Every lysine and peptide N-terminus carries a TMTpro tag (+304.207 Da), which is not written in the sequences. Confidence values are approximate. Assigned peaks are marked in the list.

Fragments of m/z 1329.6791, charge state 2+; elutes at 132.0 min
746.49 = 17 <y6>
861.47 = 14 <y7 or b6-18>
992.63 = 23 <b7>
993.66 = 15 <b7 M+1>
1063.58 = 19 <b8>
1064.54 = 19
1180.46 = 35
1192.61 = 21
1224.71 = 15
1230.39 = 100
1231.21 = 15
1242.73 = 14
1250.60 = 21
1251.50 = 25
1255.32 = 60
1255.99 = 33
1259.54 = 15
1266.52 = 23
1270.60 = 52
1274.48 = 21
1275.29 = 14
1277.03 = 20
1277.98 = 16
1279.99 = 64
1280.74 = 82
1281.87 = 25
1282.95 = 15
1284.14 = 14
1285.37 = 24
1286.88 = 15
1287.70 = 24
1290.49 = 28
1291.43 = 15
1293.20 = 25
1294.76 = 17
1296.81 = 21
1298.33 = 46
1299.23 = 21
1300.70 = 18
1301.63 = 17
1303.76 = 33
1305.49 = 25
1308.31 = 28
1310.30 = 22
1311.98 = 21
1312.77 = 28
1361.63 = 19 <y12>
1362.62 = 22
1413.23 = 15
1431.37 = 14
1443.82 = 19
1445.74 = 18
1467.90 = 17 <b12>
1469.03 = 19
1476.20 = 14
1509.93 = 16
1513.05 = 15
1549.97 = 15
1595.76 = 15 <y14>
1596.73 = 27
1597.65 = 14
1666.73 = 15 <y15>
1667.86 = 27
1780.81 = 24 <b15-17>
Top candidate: ESASSILASFGLSNEDLEELSR, 90%
Molecular formula: C107[13C]7H185N27[15N]2O43 | Monoisotopic mass: 2657.3357 Da | Precursor mass error: +3.0 ppm | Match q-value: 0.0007 | Protein: Zinc finger protein 638 (ZNF638, Q14966) | Species: Homo sapiens | Measured neutral mass: 2657.344 Da

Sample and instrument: Sample origin: Homo sapiens. HEK293T cells were subjected to Torin1 treatment or withdrawal of single amino acids, and newly synthesized proteins were labelled with azidohomoalanine, enriched on streptavidin and quantified by TMTpro 16plex. Experimental condition: strain: HEK293T; material: cultured cells; extract: AHA-labelled newly synthesized proteins, streptavidin enrichment. Proteolysis was carried out with trypsin. The peptide ions were fragmented by CID; the mass spectrometer was Orbitrap Fusion Lumos. Expect fragment mass errors of up to 0.5 m/z.